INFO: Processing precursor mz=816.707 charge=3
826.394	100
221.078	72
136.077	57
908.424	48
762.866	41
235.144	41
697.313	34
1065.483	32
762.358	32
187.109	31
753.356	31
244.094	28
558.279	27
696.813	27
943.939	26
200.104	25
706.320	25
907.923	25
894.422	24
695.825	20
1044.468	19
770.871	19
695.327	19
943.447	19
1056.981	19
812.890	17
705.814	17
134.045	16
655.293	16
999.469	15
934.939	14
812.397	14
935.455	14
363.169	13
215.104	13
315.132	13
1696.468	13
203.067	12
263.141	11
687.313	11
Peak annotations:
134.05 → y1 +D
221.08 → y2 +S
263.14 → b2 +YV
558.28 → b5 +GTH
687.31 → b6 +E
1044.47 → b9 +YGH
655.29 → b11^2 +HQ
705.81 → b12^2 +T
762.36 → b13^2 +L
826.39 → b14^2 +Q
907.92 → b15^2 +Y
943.45 → b16^2 +A
203.07 → y2-H2O
696.81 → b12-H2O^2
697.31 → b12-NH3^2
753.36 → b13-H2O^2
934.94 → b16-NH3^2
235.14 → a2
187.11 → int. VS
200.10 → int. AQ
215.10 → int. DV
244.09 → int. QD
315.13 → int. AQD
363.17 → int. QYA
136.08 → Imm-Y
706.32 → b12^2 isotope
762.87 → b13^2 isotope
908.42 → b15^2 isotope
Best candidate: YVGTHEYGHHQTLQYAQDVSD
P(correct): 99%
Mods: none; Calculated monoisotopic mass: 2447.0778 Da; Share of listed intensity explained: 78%; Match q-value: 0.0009; Observed mass: 2447.099 Da

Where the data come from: Peptides were generated by digestion with trypsin. Data were collected with HCD fragmentation on Orbitrap Fusion Lumos.